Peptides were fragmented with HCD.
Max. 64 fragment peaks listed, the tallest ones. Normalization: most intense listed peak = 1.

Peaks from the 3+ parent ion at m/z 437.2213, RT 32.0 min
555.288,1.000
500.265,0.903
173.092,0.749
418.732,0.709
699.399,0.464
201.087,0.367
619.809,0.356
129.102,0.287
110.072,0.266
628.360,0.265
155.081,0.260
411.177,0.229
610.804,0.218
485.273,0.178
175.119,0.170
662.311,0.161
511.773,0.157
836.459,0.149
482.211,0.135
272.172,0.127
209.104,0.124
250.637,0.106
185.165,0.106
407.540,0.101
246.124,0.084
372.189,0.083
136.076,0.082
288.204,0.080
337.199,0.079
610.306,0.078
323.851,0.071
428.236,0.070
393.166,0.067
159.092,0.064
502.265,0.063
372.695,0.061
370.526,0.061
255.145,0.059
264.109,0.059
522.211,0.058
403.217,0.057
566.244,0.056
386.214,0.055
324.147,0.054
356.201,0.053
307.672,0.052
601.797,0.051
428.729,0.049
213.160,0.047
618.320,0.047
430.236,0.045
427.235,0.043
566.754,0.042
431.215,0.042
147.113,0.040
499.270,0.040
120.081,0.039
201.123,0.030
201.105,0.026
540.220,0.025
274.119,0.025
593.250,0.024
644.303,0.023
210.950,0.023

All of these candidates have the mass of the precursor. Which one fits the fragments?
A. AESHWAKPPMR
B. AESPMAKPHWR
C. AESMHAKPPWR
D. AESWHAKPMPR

D (AESWHAKPMPR).

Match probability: 0.99
Interpreted peaks: H immonium = 110.072 | W immonium = 159.092 | a2 = 173.092 | y1 = 175.119 | b2 = 201.087 | int HA = 209.104 | int SW-28 = 246.124 | y4^2 = 250.637 | y2-17 = 255.145 | y2 = 272.172 | int SW = 274.119 | int WH = 324.147 | int HAK = 337.199 | y9^3 = 370.526 | int SWH-18 = 393.166 | y3 = 403.217 | int SWH = 411.177 | y7^2 = 418.732 | int AKPM = 428.236 | parent-18^3 = 431.215 | y4 = 500.265 | y8^2 = 511.773 | int ESWH = 540.220 | y9^2 = 555.288 | b5-18 = 593.250 | y10-18^2 = 610.804 | y10^2 = 619.809 | y5 = 628.360 | y6 = 699.399 | y7 = 836.459